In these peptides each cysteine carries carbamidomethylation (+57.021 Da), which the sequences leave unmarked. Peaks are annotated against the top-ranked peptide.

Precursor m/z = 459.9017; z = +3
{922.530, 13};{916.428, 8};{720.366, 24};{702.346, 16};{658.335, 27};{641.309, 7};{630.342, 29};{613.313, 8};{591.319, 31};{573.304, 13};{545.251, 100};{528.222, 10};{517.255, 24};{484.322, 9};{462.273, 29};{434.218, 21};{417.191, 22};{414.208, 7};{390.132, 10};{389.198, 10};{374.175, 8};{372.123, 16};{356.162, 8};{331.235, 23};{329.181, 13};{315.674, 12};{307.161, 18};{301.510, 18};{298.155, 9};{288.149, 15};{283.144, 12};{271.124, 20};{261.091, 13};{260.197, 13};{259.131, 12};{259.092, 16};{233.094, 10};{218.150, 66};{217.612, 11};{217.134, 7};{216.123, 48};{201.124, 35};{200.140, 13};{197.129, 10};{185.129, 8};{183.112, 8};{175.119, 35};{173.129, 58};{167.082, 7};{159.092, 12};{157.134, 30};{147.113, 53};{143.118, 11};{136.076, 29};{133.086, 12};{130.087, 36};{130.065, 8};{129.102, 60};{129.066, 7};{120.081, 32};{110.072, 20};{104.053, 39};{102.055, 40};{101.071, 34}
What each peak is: 147.113 y1 +K; 218.150 y2 +A; 331.235 y3 +L; 462.273 y4 +M; 591.319 y5 +E; 720.366 y6 +E; 288.149 b2 +MR; 417.191 b3 +E; 545.251 b4 +Q; 658.335 b5 +L; 916.428 b7 +EE; 129.102 y1-H2O; 130.087 y1-NH3; 200.140 y2-H2O; 201.124 y2-NH3; 573.304 y5-H2O; 702.346 y6-H2O; 271.124 b2-NH3; 528.222 b4-NH3; 641.309 b5-NH3; 389.198 a3; 517.255 a4; 630.342 a5; 157.134 int LA-CO; 185.129 int LA; 233.094 int EM-CO; 259.092 int EE; 261.091 int EM; 356.162 int EML-H2O; 372.123 int EEM-H2O; 374.175 int EML; 390.132 int EEM; 414.208 int REQ; 101.071 imm(Q); 102.055 imm(E); 104.053 imm(M)
Candidate sequences: {"MREQLEEMLAK": "99%"}
PTMs: none; Formula: C57H100N16O19S2; Monoisotopic mass: 1376.6792 Da; Matched intensity: 66%; Bond coverage: 9 of 10; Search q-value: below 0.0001; Protein's organism: Streptomyces peucetius; Residues whose order the peaks leave open: M1-R2

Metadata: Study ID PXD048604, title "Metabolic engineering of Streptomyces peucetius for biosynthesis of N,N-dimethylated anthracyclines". Sample origin: Streptomyces peucetius subsp. caesius. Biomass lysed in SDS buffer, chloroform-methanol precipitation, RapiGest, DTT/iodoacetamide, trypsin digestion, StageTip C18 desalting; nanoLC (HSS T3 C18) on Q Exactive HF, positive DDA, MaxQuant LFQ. For digestion, trypsin was used. Acquisition: HCD on Q Exactive HF.